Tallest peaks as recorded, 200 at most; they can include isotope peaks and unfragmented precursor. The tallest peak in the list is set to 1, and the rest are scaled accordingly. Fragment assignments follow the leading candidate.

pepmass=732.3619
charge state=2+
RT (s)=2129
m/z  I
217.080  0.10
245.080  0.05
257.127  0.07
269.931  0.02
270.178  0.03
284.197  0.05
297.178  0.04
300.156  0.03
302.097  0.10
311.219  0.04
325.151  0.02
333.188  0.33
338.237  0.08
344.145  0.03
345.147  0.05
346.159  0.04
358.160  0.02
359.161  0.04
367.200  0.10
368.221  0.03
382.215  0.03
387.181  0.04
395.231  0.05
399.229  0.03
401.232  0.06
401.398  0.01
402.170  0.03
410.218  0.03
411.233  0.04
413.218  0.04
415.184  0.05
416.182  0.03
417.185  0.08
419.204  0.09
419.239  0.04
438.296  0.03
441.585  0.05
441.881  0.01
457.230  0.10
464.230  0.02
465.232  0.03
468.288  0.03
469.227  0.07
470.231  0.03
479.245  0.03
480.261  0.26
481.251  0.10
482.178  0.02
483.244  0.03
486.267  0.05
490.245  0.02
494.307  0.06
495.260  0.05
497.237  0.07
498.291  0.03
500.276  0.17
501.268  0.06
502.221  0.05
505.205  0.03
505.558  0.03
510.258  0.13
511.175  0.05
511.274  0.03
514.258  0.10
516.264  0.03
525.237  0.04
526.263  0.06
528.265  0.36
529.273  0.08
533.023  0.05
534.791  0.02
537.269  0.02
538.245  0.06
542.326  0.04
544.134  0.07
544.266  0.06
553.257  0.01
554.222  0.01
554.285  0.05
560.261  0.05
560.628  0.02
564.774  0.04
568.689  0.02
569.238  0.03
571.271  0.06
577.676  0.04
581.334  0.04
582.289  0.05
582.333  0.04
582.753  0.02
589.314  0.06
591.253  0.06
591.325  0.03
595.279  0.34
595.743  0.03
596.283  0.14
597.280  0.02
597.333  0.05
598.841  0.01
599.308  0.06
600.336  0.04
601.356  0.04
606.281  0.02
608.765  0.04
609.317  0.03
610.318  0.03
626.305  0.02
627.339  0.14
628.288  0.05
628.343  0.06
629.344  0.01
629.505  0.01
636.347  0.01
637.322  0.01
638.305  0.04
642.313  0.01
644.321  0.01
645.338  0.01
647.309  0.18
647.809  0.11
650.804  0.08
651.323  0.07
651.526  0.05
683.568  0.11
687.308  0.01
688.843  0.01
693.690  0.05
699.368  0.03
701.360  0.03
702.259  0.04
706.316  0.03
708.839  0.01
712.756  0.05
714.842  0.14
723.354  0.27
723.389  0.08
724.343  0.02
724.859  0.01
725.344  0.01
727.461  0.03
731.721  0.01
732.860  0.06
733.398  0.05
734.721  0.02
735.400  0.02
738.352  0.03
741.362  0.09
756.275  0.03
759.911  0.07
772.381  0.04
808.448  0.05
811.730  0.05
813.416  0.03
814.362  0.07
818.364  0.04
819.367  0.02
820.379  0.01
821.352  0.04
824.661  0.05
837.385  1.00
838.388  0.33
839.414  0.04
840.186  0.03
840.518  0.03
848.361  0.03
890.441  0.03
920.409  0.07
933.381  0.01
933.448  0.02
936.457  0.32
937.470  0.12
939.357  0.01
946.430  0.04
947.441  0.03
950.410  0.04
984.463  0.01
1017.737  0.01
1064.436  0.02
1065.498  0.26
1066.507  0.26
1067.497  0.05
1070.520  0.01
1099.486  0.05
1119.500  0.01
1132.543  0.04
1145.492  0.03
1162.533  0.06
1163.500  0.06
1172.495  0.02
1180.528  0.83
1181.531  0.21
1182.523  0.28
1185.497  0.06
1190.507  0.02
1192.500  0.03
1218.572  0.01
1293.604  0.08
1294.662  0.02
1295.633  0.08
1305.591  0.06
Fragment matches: 333.188 [y3], 480.261 [y4], 595.279 [y5], 723.354 [y6], 837.385 [y7], 419.204 [y7²⁺], 936.457 [y8], 1065.498 [y9], 1180.528 [y10], 1293.604 [y11], 647.309 [y11²⁺], 284.197 [b3], 399.229 [b4], 528.265 [b5], 627.339 [b6], 984.463 [b9], 706.316 [y6-NH3], 1162.533 [y10-H2O], 1163.500 [y10-NH3], 638.305 [y11-H2O²⁺], 510.258 [b5-H2O], 609.317 [b6-H2O], 724.343 [b7-NH3], 500.276 [a5], 245.080 [DE internal], 344.145 [DEV internal], 358.160 [IDE internal], 457.230 [IDEV internal], 505.205 [NQDF internal], 529.273 [b5 iso1], 596.283 [y5 iso1], 628.343 [b6 iso1], 629.344 [b6 iso2], 647.809 [y11²⁺ iso1], 725.344 [b7-NH3 iso1], 838.388 [y7 iso1], 1066.507 [y9 iso1], 1181.531 [y10 iso1]
Top hit: GLIDEVNQDFTGR
Confidence: 0.99
Alternative assignments: none close
Modifications: none | Chemical formula: C62H98N18O23 | Monoisotopic mass: 1462.7052 Da | Error: +2.7 ppm | Intensity explained: 49% | Cleavages seen: 9 of 12 | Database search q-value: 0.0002 | Precursor neutral mass: 1462.709 Da

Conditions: The sample analysed here came from Ovis aries. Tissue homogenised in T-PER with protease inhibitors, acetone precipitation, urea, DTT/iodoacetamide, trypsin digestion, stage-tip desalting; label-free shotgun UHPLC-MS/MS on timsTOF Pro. The enzyme used for digestion was trypsin. What were the spectra measured on? timsTOF Pro.